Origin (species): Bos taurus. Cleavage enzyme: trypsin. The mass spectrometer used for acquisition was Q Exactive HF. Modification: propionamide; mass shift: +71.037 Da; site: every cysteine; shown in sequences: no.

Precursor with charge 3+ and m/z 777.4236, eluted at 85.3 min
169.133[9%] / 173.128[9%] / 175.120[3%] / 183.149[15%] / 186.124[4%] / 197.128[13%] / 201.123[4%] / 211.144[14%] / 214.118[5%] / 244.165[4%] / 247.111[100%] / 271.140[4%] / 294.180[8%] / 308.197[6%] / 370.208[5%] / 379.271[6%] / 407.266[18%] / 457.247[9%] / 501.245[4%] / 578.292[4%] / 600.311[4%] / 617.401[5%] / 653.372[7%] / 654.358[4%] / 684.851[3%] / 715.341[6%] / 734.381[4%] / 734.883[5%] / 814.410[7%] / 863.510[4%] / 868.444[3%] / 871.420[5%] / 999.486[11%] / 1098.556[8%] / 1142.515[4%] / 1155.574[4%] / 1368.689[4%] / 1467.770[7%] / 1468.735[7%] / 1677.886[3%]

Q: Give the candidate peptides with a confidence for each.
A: YSHLVDVGQVGVNVPIPVPLPM
Confidence in the match: confident, 99%
Competing matches: none close

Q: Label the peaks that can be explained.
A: 247.111 (y2), 457.247 (y4), 653.372 (y6), 863.510 (y8), 501.245 (b4), 600.311 (b5), 715.341 (b6), 814.410 (b7), 871.420 (b8), 999.486 (b9), 1098.556 (b10), 1155.574 (b11), 578.292 (b11 2+), 1368.689 (b13), 684.851 (b13 2+), 1467.770 (b14), 734.381 (b14 2+), 1677.886 (b16), 169.133 (internal VP-CO), 183.149 (internal PI-CO), 186.124 (internal VN-CO), 197.128 (internal VP), 211.144 (internal PI), 214.118 (internal VN), 271.140 (internal GVN), 294.180 (internal PVP), 308.197 (internal PIP), 370.208 (internal VGVN), 407.266 (internal VPIP), 617.401 (internal PIPVPL), 734.883 (b14 2+ 13C)

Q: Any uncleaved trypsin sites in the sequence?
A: None present.